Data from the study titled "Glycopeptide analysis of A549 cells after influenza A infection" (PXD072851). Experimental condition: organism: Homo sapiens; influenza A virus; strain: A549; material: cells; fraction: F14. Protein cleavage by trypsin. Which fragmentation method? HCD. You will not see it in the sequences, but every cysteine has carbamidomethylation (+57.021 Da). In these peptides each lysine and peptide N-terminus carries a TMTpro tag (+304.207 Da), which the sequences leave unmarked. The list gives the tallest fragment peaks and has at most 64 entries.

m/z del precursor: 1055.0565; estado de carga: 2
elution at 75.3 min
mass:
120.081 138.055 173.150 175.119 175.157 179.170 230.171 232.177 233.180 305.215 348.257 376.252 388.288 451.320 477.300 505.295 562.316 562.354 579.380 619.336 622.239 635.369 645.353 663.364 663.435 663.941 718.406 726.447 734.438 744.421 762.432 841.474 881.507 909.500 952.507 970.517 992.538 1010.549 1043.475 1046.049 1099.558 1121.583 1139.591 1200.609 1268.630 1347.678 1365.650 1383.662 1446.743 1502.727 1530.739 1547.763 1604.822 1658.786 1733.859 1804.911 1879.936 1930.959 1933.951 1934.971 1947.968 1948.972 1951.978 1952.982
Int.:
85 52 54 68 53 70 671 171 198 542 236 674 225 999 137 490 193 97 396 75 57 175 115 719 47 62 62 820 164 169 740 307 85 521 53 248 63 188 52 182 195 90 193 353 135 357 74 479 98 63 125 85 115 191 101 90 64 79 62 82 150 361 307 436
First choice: AEGTVFTEEDFQK
Certainty: very high
Close rivals: none
Mods: only the fixed ones; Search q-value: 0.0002; Taxon: Homo sapiens; Neutral mass: 2108.098 Da
Fragment matches: 451.320: y1, 579.380: y2, 726.447: y3, 841.474: y4, 970.517: y5, 1099.558: y6, 1200.609: y7, 1347.678: y8, 1446.743: y9, 1604.822: y11, 1733.859: y12, 376.252: b1, 505.295: b2, 562.316: b3, 663.364: b4, 762.432: b5, 909.500: b6, 1010.549: b7, 1139.591: b8, 1268.630: b9, 1383.662: b10, 1530.739: b11, 1658.786: b12, 562.354: y2-NH3, 952.507: y5-H2O, 645.353: b4-H2O, 744.421: b5-H2O, 992.538: b7-H2O, 1121.583: b8-H2O, 1365.650: b10-H2O, 348.257: a1, 477.300: a2, 635.369: a4, 734.438: a5, 881.507: a6, 1502.727: a11, 1046.049: precursor-H2O++, 120.081: imm F, 305.215: intact tag